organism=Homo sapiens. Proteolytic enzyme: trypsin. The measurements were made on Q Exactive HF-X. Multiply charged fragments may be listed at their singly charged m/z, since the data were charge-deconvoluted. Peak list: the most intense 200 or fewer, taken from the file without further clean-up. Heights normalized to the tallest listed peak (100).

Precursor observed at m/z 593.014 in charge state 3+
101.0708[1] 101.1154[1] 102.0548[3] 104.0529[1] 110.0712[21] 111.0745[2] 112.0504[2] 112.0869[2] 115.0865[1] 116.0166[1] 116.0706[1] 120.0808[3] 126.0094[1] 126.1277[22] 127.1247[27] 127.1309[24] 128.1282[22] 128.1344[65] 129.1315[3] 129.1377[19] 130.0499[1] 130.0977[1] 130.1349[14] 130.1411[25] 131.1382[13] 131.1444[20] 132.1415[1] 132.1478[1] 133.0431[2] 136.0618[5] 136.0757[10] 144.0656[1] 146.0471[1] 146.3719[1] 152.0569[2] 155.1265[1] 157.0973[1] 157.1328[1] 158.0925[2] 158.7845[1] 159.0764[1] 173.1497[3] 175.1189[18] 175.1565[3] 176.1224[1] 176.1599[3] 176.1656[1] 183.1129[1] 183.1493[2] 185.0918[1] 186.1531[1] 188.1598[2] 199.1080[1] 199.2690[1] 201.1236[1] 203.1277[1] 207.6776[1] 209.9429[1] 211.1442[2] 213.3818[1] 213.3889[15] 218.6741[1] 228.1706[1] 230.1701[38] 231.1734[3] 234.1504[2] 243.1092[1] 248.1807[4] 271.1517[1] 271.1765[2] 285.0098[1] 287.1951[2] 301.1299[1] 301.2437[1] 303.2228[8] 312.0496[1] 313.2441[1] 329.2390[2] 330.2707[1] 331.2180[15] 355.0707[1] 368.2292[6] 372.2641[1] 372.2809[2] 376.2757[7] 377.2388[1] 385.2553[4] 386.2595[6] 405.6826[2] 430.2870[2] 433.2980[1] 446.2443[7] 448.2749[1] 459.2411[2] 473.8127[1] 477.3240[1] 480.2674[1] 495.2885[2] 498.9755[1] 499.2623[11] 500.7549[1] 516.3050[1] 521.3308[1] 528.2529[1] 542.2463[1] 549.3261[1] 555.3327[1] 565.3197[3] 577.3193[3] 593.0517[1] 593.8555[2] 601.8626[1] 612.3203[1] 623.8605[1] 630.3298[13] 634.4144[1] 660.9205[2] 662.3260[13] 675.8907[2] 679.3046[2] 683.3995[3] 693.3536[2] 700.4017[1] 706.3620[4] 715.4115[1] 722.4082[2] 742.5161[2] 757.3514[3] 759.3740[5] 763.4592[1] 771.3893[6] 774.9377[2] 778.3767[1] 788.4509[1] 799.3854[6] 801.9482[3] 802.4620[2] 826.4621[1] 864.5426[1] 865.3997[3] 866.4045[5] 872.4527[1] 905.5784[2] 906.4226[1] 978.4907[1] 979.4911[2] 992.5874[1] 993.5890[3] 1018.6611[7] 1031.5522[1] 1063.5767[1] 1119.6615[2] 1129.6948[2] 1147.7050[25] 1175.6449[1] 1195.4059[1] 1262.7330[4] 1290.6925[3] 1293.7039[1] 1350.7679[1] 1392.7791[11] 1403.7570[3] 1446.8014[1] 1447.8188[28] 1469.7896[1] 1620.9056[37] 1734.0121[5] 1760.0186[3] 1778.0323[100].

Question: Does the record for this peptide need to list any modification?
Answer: Yes; a TMT 6/10/11-plex tag on the N-terminus, deamidation on N4 and a TMT 6/10/11-plex tag on K8.

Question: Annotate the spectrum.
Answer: 175.1189 is y1, 385.2553 is y3, 742.5161 is y4, 905.5784 is y5, 1018.6611 is y6, 1147.7050 is y7, 1262.7330 is y8, 331.2180 is b1, 630.3298 is b4, 759.3740 is b5, 872.4527 is b6, 1392.7791 is b8, 158.0925 is y1-NH3, 271.1765 is y2-NH3, 368.2292 is y3-NH3, 1129.6948 is y7-H2O, 612.3203 is b4-H2O, 303.2228 is a1, 542.2463 is int PSN[+0.9840]EL, 634.4144 is int LYK[+229.1629], 763.4592 is int ELYK[+229.1629], 102.0548 is imm E, 112.0869 is imm R-NH3, 136.0757 is imm Y, 230.1701 is tag ion, 126.1277 is tag reporter, 127.1247 is tag reporter, 127.1309 is tag reporter, 128.1282 is tag reporter, 128.1344 is tag reporter, 129.1315 is tag reporter, 129.1377 is tag reporter, 130.1349 is tag reporter, 130.1411 is tag reporter, 131.1382 is tag reporter, 131.1444 is tag reporter, 132.1415 is tag reporter M+1, 132.1478 is tag reporter M+1, 176.1224 is y1 M+1, 231.1734 is tag ion M+1

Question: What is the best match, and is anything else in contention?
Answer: [+229.1629]-TPSN[+0.9840]ELYK[+229.1629]PLR [high, 99%]

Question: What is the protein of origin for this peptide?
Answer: Programmed cell death 6-interacting protein (PDCD6IP, Q8WUM4), residues 479 to 489.

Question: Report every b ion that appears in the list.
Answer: b1, b4, b5, b6 and b8.

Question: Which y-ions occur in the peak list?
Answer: y1, y3, y4, y5, y6, y7 and y8.